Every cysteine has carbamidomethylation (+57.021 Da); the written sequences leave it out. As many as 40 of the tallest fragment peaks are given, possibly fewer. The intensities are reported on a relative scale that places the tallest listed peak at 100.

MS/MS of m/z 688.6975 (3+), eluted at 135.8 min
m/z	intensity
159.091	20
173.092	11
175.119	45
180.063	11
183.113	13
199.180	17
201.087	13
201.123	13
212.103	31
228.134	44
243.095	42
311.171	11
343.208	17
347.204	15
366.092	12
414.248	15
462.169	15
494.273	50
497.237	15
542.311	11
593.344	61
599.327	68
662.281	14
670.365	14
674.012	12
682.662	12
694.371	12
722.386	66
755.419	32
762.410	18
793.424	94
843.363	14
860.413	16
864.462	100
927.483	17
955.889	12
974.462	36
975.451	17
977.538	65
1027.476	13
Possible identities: {"LNPNVADSYILAAEVFTAR": "99%"}
PTMs: none
Theoretical neutral mass: 2063.0688 Da
Intensity explained: 59%
Cleavages seen: 10 of 18
Organism: Bdellovibrio bacteriovorus
Order not shown by the fragments: L1-N2, P3-Y9, T17-A18
Fragment matches:
159.091	20	?
173.092	11	int(TA)
175.119	45	y1
180.063	11	?
183.113	13	?
199.180	17	?
201.087	13	int(AE)
201.123	13	?
212.103	31	int(NP)
228.134	44	b2
243.095	42	?
311.171	11	int(PNV)
343.208	17	?
347.204	15	y3
366.092	12	?
414.248	15	?
462.169	15	?
494.273	50	y4
497.237	15	int(PNVAD)
542.311	11	?
593.344	61	y5
599.327	68	?
662.281	14	?
670.365	14	?
674.012	12	?
682.662	12	?
694.371	12	?
722.386	66	y6
755.419	32	?
762.410	18	?
793.424	94	y7
843.363	14	?
860.413	16	?
864.462	100	y8
927.483	17	?
955.889	12	?
974.462	36	b9
975.451	17	?
977.538	65	y9
1027.476	13	?

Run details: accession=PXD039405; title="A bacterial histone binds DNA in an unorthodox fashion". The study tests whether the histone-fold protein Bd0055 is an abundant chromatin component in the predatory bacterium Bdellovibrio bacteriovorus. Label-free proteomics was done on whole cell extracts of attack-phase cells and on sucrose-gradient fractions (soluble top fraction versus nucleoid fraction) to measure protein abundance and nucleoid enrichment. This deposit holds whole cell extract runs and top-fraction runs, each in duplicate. Sample details: organism: Bdellovibrio bacteriovorus; material: cells; extract: whole cell extract; method: Q Exactive, HCD, 120 min gradient. The protease used was trypsin. The method of fragmentation was HCD.